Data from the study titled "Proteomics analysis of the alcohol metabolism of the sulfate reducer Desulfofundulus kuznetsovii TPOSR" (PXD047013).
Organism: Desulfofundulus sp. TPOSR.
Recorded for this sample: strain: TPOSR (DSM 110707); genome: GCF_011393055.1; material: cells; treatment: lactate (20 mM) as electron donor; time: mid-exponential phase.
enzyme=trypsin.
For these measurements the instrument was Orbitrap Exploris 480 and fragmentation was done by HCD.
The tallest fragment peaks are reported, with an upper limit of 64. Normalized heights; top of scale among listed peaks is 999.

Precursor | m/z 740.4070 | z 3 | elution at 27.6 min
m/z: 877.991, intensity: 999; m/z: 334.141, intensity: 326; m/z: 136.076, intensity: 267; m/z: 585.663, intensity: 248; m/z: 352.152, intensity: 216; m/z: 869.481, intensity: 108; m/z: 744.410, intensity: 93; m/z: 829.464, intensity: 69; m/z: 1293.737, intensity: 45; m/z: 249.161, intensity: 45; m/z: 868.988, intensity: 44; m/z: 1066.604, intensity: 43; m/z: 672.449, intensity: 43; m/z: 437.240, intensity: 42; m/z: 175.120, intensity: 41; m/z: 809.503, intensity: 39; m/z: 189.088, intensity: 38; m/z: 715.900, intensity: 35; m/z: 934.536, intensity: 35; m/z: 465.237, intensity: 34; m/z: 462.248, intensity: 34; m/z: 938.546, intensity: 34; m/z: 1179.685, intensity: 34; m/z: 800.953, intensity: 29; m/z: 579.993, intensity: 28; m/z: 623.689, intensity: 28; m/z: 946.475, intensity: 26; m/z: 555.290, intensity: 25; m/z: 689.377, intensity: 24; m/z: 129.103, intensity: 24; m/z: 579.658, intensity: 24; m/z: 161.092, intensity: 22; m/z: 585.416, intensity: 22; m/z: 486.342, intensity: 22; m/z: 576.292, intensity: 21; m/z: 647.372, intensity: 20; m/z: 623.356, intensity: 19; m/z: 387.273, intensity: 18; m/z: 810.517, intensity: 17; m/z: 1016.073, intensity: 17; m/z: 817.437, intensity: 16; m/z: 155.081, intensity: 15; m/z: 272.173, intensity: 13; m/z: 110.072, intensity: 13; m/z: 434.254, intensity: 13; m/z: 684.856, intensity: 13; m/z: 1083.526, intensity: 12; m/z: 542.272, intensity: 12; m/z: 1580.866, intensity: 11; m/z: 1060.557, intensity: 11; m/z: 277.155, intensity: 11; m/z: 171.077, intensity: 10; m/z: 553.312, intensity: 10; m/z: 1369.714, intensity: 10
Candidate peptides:
1. TSYIPGIGHNLQEHSVVLVR [confident]
Calculated monoisotopic mass: 2218.1859 Da; Mass error: +6.0 ppm; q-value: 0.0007; Precursor neutral mass: 2218.199 Da; Peptide ends: one end was not made by the enzyme; Stretches of unproven order: T1-S2, L18-V19
Assignments:
m/z: 877.991, intensity: 999, annotation: y16(2+); m/z: 334.141, intensity: 326, annotation: b3-18; m/z: 136.076, intensity: 267, annotation: Imm-Y; m/z: 585.663, intensity: 248, annotation: unassigned; m/z: 352.152, intensity: 216, annotation: b3; m/z: 869.481, intensity: 108, annotation: y16-17(2+); m/z: 744.410, intensity: 93, annotation: y13(2+); m/z: 829.464, intensity: 69, annotation: y15(2+); m/z: 1293.737, intensity: 45, annotation: y11; m/z: 249.161, intensity: 45, annotation: YI-28 internal; m/z: 868.988, intensity: 44, annotation: y16-18(2+); m/z: 1066.604, intensity: 43, annotation: y9; m/z: 672.449, intensity: 43, annotation: y6; m/z: 437.240, intensity: 42, annotation: a4; m/z: 175.120, intensity: 41, annotation: y1; m/z: 809.503, intensity: 39, annotation: y7; m/z: 189.088, intensity: 38, annotation: b2; m/z: 715.900, intensity: 35, annotation: y12(2+); m/z: 934.536, intensity: 35, annotation: y17(2+); m/z: 465.237, intensity: 34, annotation: b4; m/z: 462.248, intensity: 34, annotation: PGIGH internal; m/z: 938.546, intensity: 34, annotation: y8; m/z: 1179.685, intensity: 34, annotation: y10; m/z: 800.953, intensity: 29, annotation: y14(2+); m/z: 579.993, intensity: 28, annotation: unassigned; m/z: 623.689, intensity: 28, annotation: y17(3+) 13C; m/z: 946.475, intensity: 26, annotation: unassigned; m/z: 555.290, intensity: 25, annotation: unassigned; m/z: 689.377, intensity: 24, annotation: unassigned; m/z: 129.103, intensity: 24, annotation: unassigned; m/z: 579.658, intensity: 24, annotation: unassigned; m/z: 161.092, intensity: 22, annotation: a2; m/z: 585.416, intensity: 22, annotation: y5; m/z: 486.342, intensity: 22, annotation: y4; m/z: 576.292, intensity: 21, annotation: PGIGHN internal; m/z: 647.372, intensity: 20, annotation: y11(2+); m/z: 623.356, intensity: 19, annotation: y17(3+); m/z: 387.273, intensity: 18, annotation: y3; m/z: 810.517, intensity: 17, annotation: unassigned; m/z: 1016.073, intensity: 17, annotation: y18(2+); m/z: 817.437, intensity: 16, annotation: unassigned; m/z: 155.081, intensity: 15, annotation: PG internal; m/z: 272.173, intensity: 13, annotation: unassigned; m/z: 110.072, intensity: 13, annotation: Imm-H; m/z: 434.254, intensity: 13, annotation: unassigned; m/z: 684.856, intensity: 13, annotation: unassigned; m/z: 1083.526, intensity: 12, annotation: unassigned; m/z: 542.272, intensity: 12, annotation: unassigned; m/z: 1580.866, intensity: 11, annotation: unassigned; m/z: 1060.557, intensity: 11, annotation: unassigned; m/z: 277.155, intensity: 11, annotation: YI internal; m/z: 171.077, intensity: 10, annotation: b2-18; m/z: 553.312, intensity: 10, annotation: unassigned; m/z: 1369.714, intensity: 10, annotation: unassigned